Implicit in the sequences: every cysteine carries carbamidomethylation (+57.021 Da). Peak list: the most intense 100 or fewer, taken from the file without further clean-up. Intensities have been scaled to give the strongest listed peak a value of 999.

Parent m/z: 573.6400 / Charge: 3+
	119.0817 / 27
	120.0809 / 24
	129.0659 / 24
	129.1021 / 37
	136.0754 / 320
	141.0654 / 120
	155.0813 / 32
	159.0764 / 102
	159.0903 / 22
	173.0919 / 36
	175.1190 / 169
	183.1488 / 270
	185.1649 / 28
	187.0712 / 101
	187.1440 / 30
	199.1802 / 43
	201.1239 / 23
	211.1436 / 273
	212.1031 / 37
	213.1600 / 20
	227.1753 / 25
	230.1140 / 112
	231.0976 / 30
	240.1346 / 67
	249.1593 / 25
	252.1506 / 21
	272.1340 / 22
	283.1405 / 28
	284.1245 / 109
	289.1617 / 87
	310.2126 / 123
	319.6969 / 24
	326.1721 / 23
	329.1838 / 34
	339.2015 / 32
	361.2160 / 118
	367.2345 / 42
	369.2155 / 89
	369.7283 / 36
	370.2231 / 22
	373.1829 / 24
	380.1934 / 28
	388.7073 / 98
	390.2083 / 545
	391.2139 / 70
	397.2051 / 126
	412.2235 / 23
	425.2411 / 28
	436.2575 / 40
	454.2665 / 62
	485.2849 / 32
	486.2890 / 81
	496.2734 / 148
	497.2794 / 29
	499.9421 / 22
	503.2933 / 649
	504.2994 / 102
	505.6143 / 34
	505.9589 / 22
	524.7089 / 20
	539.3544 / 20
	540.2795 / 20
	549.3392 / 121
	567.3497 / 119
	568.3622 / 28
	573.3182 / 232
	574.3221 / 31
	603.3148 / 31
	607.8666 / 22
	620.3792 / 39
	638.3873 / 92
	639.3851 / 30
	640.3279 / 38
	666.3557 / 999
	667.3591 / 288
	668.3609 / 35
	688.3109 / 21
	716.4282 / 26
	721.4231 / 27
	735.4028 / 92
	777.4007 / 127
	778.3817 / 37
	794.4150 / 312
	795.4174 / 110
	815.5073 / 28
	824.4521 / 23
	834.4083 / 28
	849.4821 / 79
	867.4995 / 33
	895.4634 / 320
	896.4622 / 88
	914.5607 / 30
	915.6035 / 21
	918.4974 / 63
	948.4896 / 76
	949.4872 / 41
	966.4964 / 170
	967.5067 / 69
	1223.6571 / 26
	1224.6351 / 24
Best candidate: ADPLVGSIATQYLTNR
ID confidence: 99%
Mass error: -1.0 ppm; Bond coverage: 13 of 15; From protein: Ubiquitin-conjugating enzyme E2 E3 (UBE2E3, Q969T4); Residues: 176-191; Organism: Homo sapiens; Measured neutral mass: 1717.898 Da; Order not shown by the fragments: A1-D2, G6-S7
Explained peaks: y1 175.1190, y2 289.1617, y3 390.2083, y4 503.2933, y4 2+ 252.1506, y5 666.3557, y6 794.4150, y7 895.4634, y8 966.4964, b2 187.0712, b3 284.1245, b4 397.2051, b5 496.2734, b7 640.3279, b9 824.4521, y2-NH3 272.1340, y3-NH3 373.1829, y4-H2O 485.2849, y6-H2O 2+ 388.7073, y8-H2O 948.4896, y11-H2O 2+ 603.3148, b8-H2O 735.4028, a2 159.0764, a4 369.2155, internal-AT-H2O 155.0813, internal-AT 173.0919, internal-PL-CO 183.1488, internal-LV-CO 185.1649, internal-SI 201.1239, internal-PL 211.1436, internal-TQ-H2O 212.1031, internal-LV 213.1600, internal-TQ 230.1140, internal-PLV 310.2126, internal-DPL 326.1721, internal-LTN 329.1838, internal-PLVG 367.2345, internal-DPLV 425.2411, internal-PLVGS 454.2665, internal-PLVGSI 567.3497, Imm-Y 136.0754, y3 M+1 391.2139, b5 M+1 497.2794, y4 M+1 504.2994, y5 M+1 667.3591, y5 M+2 668.3609, y6 M+1 795.4174, y7 M+1 896.4622, y8-H2O M+1 949.4872, y8 M+1 967.5067

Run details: Sample source (organism): Homo sapiens. Acquired with HCD fragmentation.